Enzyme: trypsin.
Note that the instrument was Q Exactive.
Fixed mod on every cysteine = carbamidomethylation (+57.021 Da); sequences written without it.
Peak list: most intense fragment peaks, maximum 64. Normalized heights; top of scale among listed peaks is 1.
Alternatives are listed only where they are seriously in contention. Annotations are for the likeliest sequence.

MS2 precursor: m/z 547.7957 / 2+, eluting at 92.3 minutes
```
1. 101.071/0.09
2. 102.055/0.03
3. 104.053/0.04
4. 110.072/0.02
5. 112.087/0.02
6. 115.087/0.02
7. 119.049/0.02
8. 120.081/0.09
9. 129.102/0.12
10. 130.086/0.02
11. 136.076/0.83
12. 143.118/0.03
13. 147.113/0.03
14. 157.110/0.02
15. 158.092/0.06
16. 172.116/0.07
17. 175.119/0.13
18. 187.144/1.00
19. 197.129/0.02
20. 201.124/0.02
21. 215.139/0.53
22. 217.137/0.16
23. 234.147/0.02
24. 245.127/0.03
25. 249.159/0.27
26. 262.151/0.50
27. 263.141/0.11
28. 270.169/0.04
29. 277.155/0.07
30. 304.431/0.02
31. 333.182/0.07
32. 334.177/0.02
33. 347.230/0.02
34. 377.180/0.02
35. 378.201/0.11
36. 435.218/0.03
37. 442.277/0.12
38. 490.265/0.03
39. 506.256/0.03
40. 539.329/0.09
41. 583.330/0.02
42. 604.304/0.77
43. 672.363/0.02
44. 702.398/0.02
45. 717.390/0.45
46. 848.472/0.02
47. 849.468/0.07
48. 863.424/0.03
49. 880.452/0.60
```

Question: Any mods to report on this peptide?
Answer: None.

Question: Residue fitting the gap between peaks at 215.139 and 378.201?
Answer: gap=163.062; residue=tyrosine (Y); residue mass=163.063

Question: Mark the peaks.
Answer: 175.119 (y(1) +R), 262.151 (y(2) +S), 377.180 (y(3) +D), 490.265 (y(4) +L), 604.304 (y(6) +GG), 717.390 (y(7) +I), 880.452 (y(8) +Y), 215.139 (b(2) +TL), 378.201 (b(3) +Y), 157.110 (y(1)-H2O), 158.092 (y(1)-NH3), 245.127 (y(2)-NH3), 863.424 (y(8)-NH3), 197.129 (b(2)-H2O), 187.144 (a(2)), 249.159 (internal LY-CO), 277.155 (internal LY), 334.177 (internal YIG), 112.087 (imm. R-NH3), 136.076 (imm. Y)

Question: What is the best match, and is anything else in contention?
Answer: {"TLYIGGLDSR": "99%"}